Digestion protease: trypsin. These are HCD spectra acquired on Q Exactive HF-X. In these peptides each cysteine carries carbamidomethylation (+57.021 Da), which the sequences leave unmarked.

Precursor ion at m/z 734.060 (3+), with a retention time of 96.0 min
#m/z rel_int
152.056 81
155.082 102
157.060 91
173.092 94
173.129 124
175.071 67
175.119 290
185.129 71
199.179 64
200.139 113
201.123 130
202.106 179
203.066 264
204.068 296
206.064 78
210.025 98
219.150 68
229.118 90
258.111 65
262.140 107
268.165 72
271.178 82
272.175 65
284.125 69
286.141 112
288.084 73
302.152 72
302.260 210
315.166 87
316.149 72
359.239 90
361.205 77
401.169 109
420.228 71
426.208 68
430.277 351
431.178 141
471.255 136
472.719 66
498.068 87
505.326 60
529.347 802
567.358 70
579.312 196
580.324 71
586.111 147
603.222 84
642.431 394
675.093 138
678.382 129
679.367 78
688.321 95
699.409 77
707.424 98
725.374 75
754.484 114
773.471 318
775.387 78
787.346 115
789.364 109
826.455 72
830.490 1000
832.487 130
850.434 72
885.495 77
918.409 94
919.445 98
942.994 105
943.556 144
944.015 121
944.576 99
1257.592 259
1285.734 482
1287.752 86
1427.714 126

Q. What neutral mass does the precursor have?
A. 2199.158 Da, where the mass equals 3 times (m/z − 1.00728).

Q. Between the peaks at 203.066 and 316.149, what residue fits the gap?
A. Spacing 113.083 -> leucine or isoleucine (L/I), residue mass 113.084.

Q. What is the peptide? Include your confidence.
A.
* SDLDGDLAKPSSAIGMIVAALR (0.99)

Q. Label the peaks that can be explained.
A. 175.119 y1; 359.239 y3; 430.277 y4; 529.347 y5; 642.431 y6; 773.471 y7; 830.490 y8; 1285.734 y13; 707.424 y14++; 885.495 y18++; 203.066 b2; 316.149 b3; 431.178 b4; 603.222 b6; 787.346 b8; 1257.592 b13; 1427.714 b15; 271.178 y2-NH3; 175.071 a2; 185.129 int(LA); 200.139 int(AK); 201.123 int(DL-CO); 229.118 int(DL); 286.141 int(LDG); 288.084 int(DGD); 302.152 int(IGM); 401.169 int(DLDG)

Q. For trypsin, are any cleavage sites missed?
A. The peptide contains none.

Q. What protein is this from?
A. mannitol 2-dehydrogenase (Esi_0135_0010, D7FJL9), residues 316 to 337.